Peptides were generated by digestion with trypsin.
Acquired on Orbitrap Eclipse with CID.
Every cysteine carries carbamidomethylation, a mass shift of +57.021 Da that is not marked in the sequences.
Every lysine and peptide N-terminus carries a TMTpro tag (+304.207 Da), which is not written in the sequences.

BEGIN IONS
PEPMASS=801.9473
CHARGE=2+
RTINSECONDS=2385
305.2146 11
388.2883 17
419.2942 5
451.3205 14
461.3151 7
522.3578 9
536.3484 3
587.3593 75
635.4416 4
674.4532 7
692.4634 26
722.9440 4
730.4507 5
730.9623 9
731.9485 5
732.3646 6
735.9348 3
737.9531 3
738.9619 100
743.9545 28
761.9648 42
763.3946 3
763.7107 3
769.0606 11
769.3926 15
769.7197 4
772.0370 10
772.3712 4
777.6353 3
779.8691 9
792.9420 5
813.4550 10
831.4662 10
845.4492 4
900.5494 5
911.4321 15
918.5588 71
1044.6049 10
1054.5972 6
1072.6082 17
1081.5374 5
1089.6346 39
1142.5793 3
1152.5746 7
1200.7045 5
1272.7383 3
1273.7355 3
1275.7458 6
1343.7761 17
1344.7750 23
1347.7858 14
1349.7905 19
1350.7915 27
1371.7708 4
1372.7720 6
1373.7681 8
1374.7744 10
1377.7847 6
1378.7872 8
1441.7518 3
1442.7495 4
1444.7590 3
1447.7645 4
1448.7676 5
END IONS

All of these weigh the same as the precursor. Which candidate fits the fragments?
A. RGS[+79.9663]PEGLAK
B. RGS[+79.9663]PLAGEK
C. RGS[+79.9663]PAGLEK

Choose A, RGS[+79.9663]PEGLAK.

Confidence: 99%
Fragment ions: cleaved tag = 305.2146 | y1 = 451.3205 | b1 = 461.3151 | y2 = 522.3578 | b3-H3PO4 = 587.3593 | y3 = 635.4416 | y4-H2O = 674.4532 | y4 = 692.4634 | parent-H2O 2+ = 792.9420 | b5-H3PO4 = 813.4550 | y6-H2O = 900.5494 | b5 = 911.4321 | y6 = 918.5588 | y8-H3PO4 = 1044.6049 | b8-H3PO4 = 1054.5972 | b7 = 1081.5374 | y8 = 1142.5793 | b8 = 1152.5746